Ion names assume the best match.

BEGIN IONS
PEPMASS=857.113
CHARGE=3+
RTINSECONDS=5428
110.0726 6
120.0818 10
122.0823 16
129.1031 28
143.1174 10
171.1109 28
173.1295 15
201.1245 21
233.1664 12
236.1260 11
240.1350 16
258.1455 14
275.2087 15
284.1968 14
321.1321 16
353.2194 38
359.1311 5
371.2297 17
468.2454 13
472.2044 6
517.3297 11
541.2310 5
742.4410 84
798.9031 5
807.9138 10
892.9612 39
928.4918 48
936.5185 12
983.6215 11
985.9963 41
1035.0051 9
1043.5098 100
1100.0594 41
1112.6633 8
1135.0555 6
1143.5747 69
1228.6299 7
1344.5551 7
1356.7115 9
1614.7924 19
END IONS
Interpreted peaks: [(275.2087, "y2 +KK"), (517.3297, "y4 +LE"), (742.4410, "y6 +PQ"), (983.6215, "y8 +KL"), (1112.6633, "y9 +E"), (1356.7115, "y11 +ED"), (1614.7924, "y13 +EE"), (807.9138, "y13^2+"), (892.9612, "y15^2+ +GI"), (928.4918, "y16^2+ +A"), (985.9963, "y17^2+ +D"), (1043.5098, "y18^2+ +D"), (1100.0594, "y19^2+ +I"), (1143.5747, "y20^2+ +S"), (1228.6299, "y22^2+ +GL"), (171.1109, "b2 +LG"), (284.1968, "b3 +L"), (371.2297, "b4 +S"), (129.1031, "y1-H2O"), (798.9031, "y13-H2O^2+"), (1035.0051, "y18-NH3^2+"), (1135.0555, "y20-NH3^2+"), (353.2194, "b4-H2O"), (143.1174, "a2"), (173.1295, "LS-CO internal"), (201.1245, "LS internal"), (240.1350, "EK-H2O internal"), (258.1455, "EK internal"), (468.2454, "PQLE internal")]
Proposed sequence: LGLSIDDAGIEEEDEKLPQLEKK, probability 99%
Chemical formula: C111H185N27O42
Theoretical neutral mass: 2568.3170 Da
Matched intensity: 88%
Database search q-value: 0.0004
Measured neutral mass: 2568.317 Da
Order taken from the database: G9-I10, E13-D14, K16-L17, P18-Q19, L20-E21

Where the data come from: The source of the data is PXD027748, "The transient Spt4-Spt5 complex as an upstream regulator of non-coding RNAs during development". The analysed material came from Paramecium tetraurelia. Recorded for this sample: material: whole-cell extract; time: beginning of sexual cycle (meiosis); medium: WGP medium, then starved; extract: anti-FLAG immunoprecipitate. For digestion, trypsin was used. MS instrument: Q Exactive.